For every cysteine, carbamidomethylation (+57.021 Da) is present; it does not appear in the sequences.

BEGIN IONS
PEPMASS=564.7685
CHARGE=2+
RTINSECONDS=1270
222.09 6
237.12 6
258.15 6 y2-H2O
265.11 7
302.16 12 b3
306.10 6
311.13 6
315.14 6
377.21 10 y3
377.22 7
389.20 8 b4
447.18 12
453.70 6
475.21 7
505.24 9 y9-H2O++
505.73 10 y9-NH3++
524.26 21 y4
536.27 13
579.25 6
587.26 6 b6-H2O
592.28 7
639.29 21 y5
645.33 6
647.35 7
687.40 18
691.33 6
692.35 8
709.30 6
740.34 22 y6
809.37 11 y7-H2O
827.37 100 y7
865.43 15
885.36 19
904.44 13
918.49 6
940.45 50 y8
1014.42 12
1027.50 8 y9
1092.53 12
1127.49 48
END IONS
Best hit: TSLSTDFTEK
Probability correct: 99%
Calculated mass: 1127.5346 Da; Precursor mass error: -10.8 ppm; Matched intensity: 52%; Cleavages seen: 7 of 9; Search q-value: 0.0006; Order not fixed by the main ion series: T8-K10

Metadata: Proteolysis: trypsin.